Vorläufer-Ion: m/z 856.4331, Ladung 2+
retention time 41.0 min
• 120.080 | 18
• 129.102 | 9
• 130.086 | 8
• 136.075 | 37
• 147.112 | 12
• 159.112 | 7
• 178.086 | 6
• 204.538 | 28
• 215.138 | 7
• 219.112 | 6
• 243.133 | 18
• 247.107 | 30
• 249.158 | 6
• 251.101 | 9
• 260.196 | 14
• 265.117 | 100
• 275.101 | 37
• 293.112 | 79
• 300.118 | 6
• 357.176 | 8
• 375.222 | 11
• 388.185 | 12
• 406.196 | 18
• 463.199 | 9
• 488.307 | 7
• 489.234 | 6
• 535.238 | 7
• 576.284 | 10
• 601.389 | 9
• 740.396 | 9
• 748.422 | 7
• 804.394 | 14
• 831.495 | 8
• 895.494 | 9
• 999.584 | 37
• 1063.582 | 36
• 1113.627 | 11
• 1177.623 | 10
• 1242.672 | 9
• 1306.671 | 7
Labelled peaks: [(147.11, "y1 +K"), (260.20, "y2 +L"), (375.22, "y3 +D"), (488.31, "y4 +L"), (601.39, "y5 +L"), (748.42, "y6 +M[+15.9949]"), (895.49, "y7 +F"), (1063.58, "y9 +PA"), (1177.62, "y10 +N"), (1306.67, "y11 +E"), (293.11, "b2 +[+42.0106]-SY"), (406.20, "b3 +L"), (535.24, "b4 +E"), (129.10, "y1-H2O"), (130.09, "y1-NH3"), (831.50, "y7-CH4SO"), (999.58, "y9-CH4SO"), (1113.63, "y10-CH4SO"), (1242.67, "y11-CH4SO"), (275.10, "b2-H2O"), (388.19, "b3-H2O"), (265.12, "a2"), (215.14, "int. LE-CO"), (219.11, "int. AF"), (243.13, "int. LE"), (357.18, "int. LEN"), (463.20, "int. PAFM[+15.9949]"), (489.23, "int. M[+15.9949]LLD"), (576.28, "int. PAFM[+15.9949]L"), (120.08, "Imm-F"), (136.08, "Imm-Y")]
Ranking:
- [+42.0106]-SYLENPAFM[+15.9949]LLDLK - 90%
Error: -1.3 ppm
Explained intensity: 83%
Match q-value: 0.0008
From protein: Lipoamide acyltransferase component of branched-chain alpha-keto acid dehydrogenase complex, mitochondrial (Dbt, P53395)
Species: Mus musculus
Observed mass: 1710.852 Da
Order taken from the database: S1-Y2, P6-A7

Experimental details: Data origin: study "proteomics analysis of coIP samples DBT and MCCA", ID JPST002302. Sample organism: Mus musculus. Heart lysates in RIPA buffer immunoprecipitated with anti-DBT, anti-MCCA or IgG on protein G beads; tryptic peptides analysed label-free by nanoLC C18 on Q Exactive HF, positive ESI, data-dependent acquisition. Recorded for this sample: treatment: anti-DBT antibody pull-down. The proteins were cleaved with trypsin. Tandem mass spectra were obtained by HCD.